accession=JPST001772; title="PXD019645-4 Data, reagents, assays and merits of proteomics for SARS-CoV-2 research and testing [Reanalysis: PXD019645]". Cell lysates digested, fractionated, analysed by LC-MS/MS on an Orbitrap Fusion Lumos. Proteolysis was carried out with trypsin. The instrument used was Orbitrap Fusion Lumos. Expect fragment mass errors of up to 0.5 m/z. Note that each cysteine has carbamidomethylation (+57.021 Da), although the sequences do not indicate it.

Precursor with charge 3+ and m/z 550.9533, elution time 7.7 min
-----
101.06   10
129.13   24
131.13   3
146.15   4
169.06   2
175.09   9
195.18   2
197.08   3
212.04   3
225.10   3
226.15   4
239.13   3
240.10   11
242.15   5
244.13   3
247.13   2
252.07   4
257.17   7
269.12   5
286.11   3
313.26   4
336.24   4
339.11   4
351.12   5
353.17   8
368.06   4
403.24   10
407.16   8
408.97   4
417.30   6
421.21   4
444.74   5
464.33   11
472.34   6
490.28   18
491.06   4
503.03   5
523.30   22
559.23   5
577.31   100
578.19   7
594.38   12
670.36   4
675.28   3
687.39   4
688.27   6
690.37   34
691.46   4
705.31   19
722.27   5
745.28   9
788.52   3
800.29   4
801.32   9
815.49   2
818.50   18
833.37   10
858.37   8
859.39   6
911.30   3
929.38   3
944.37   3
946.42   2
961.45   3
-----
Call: KYDGLQQQLSSVER
Probability: 0.99
Formula: C70H115N21O25
Error: +0.5 ppm
Intensity explained: 55%
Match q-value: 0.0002
Observed mass: 1649.838 Da
Fragment annotation: 101.06 a1, 175.09 y1, 286.11 y2-18, 403.24 y3, 407.16 b3, 417.30 b7(2+), 464.33 b4, 490.28 y4, 577.31 y5 or b5, 594.38 y10(2+), 687.39 b6-18, 690.37 y6, 691.46 y6 13C, 705.31 b6, 801.32 y7-17, 818.50 y7, 833.37 b7, 946.42 y8, 961.45 b8